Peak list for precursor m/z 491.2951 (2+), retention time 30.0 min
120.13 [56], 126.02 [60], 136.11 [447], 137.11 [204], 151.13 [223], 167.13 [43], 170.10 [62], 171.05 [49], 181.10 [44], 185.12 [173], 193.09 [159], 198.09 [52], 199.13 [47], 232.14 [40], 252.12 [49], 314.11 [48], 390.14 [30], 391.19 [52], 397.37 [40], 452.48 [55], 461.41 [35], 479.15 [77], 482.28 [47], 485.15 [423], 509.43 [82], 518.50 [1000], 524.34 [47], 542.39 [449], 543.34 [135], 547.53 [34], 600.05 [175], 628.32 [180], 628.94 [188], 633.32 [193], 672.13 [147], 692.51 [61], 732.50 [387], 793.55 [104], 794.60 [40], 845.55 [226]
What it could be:
- K[Label:13C(6)15N(2)]LVGYLDR[Label:13C(6)15N(4)] - 99%
Mods: a heavy SILAC label on K1 and a heavy SILAC label on R8; Theoretical neutral mass: 980.5774 Da; Precursor error: -1.8 ppm; Intensity explained: 26%; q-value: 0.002; Protein match: Prosaposin (PSAP, P07602); Residues: 414-421; Protein's organism: Homo sapiens; Order not fixed by the main ion series: G4-D7
Peak labels: imm(Y) 136.11 | y(1)-H2O+ 167.13 | y(1)+ 185.12 | b(2)-H2O+ 232.14 | prec-H2O++ 482.28 | y(5)+ 633.32 | y(6)+ 732.50 | y(7)+ 845.55

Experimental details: Species of origin: Homo sapiens. Experimental condition: strain: HEK293 Flp-In T-REx; material: whole cell lysate; medium: SILAC DMEM high glucose with 10% dialyzed FBS; time: 72 h after siRNA transfection; silac mix: TRABD siRNA versus non-targeting siRNA. Enzyme used for proteolysis: trypsin. These are HCD spectra acquired on Orbitrap Ascend. Fragment m/z values are accurate only to about 0.5.